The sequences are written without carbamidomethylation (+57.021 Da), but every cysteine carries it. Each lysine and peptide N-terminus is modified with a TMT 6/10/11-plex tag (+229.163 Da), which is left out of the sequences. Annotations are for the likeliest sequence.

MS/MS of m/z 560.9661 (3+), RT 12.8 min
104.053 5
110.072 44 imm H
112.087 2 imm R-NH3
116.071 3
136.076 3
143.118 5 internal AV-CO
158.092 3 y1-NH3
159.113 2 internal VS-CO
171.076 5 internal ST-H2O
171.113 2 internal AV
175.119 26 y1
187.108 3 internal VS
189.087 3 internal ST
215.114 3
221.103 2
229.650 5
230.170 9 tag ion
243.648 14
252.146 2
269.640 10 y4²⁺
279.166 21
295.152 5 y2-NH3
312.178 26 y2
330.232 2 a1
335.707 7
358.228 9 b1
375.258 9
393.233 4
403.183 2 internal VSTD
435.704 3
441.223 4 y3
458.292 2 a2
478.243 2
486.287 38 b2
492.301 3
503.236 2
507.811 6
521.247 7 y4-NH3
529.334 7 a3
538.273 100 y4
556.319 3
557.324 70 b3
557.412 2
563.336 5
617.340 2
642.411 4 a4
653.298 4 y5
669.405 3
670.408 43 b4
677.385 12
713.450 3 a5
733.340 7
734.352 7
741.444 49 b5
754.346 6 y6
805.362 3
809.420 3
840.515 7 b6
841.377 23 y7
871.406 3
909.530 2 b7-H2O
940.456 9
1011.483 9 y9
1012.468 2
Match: QQALAVSTDPEHR - very strong, 99%
PTMs: only the fixed ones
Calculated mass: 1679.8794 Da
Error: -1.7 ppm
Protein: Coatomer subunit beta' (COPB2, A0A8V1A960)
Location: 644-656
Organism: Gallus gallus
Measured neutral mass: 1679.876 Da
Residues the ladder does not order: none

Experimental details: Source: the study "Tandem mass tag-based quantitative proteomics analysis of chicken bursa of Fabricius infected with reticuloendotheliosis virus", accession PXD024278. organism=Gallus gallus. The sample: strain: specific-pathogen-free chicken; material: bursa of Fabricius; fraction: 5. For digestion, trypsin was used. Note that the data were acquired on Q Exactive Plus with HCD fragmentation.